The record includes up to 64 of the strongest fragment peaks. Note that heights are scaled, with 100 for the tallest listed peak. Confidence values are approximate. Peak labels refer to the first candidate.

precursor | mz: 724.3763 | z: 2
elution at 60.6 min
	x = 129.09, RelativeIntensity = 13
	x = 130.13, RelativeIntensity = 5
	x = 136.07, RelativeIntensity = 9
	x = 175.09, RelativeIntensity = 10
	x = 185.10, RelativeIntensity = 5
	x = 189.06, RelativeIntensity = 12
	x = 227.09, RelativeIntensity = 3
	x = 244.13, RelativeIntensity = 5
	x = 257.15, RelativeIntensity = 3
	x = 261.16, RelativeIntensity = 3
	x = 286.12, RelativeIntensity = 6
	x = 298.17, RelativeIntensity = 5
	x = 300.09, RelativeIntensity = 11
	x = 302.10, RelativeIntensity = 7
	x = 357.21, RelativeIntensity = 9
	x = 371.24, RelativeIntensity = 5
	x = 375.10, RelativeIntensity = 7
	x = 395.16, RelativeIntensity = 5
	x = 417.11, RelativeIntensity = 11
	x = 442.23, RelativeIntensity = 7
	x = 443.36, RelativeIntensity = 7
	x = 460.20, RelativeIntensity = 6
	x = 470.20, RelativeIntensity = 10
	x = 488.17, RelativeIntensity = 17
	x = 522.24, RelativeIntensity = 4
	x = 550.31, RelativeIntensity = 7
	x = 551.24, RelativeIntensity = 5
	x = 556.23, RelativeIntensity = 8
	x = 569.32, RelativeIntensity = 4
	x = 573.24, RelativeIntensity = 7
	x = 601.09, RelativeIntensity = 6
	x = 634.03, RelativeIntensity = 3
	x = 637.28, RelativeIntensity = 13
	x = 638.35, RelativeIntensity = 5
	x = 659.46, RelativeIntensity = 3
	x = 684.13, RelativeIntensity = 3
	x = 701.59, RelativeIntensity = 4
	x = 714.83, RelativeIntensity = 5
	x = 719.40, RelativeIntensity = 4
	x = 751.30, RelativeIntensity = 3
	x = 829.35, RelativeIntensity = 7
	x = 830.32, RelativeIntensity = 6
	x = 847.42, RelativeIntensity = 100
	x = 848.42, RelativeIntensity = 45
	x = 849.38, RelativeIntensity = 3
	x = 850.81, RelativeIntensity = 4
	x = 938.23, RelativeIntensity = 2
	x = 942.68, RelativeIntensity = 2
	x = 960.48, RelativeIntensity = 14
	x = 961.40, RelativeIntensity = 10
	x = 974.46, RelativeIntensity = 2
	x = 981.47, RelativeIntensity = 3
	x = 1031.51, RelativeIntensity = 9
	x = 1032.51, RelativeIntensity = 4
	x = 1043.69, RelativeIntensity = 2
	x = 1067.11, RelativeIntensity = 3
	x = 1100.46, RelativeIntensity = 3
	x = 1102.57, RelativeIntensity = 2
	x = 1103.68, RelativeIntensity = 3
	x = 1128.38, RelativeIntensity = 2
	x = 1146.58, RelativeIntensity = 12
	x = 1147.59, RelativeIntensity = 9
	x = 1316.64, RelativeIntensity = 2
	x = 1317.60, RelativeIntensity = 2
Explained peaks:
| m/z | ion |
|---|---|
| 847.42 | y8 |
| 848.42 | y8 13C |
| 488.17 | b5 |
| 960.48 | y9 |
| 129.09 | y1-H2O |
| 637.28 | y6 |
| 1146.58 | y11 |
| 189.06 | b2 |
| 417.11 | b4 |
| 470.20 | b5-H2O |
| 961.40 | y9 13C |
| 1147.59 | y11 13C |
| 1031.51 | y10 |
| 573.24 | a6 |
| 302.10 | b3 |
| 829.35 | y8-H2O |
| 550.31 | y5 |
| 460.20 | a5 |
| 244.13 | y2-NH3 |
| 638.35 | y6 13C |
| 1032.51 | y10 13C |
| 261.16 | y2 |
| 1316.64 | y13 |
| 1317.60 | y13 13C |
Proposed peptide: MGLDALPISSTTNK (confidence 99%)
Modified residues: none | Calculated mass: 1446.7388 Da | Neutral mass: 1446.738 Da

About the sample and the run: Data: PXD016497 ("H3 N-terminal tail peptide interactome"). Species sampled: Xenopus laevis. Sample conditions: material: egg extract; extract: biotinylated H3.3 N-terminal tail peptide pull-down, streptavidin beads. Protein cleavage by trypsin. Fragmentation: HCD; instrument: Orbitrap Fusion. Expect fragment mass errors of up to 0.5 m/z.